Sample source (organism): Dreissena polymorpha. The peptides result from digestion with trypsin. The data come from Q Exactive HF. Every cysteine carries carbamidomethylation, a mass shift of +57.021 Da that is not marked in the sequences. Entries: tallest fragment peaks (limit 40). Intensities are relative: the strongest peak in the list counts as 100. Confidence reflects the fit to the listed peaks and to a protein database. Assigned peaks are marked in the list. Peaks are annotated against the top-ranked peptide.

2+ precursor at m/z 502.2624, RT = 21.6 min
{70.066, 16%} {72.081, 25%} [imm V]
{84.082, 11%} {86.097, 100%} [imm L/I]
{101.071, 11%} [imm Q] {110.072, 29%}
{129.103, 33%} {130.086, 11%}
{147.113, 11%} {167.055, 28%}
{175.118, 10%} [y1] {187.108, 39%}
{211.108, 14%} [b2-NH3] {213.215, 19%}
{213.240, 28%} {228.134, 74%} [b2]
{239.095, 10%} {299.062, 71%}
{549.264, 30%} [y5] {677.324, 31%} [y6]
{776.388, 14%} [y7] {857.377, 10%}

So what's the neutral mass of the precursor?
Taking the proton mass 1.00728 off the m/z and then multiplying by 2 gives 1002.510 Da.

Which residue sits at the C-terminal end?
R, that is, arginine.

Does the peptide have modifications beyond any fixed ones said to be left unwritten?
No, there is none to report.

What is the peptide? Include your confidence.
LNVQSGTER - near certain, 99%

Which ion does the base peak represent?
The peak at m/z 86.097 comes from imm L/I, that is, the immonium ion of leucine or isoleucine.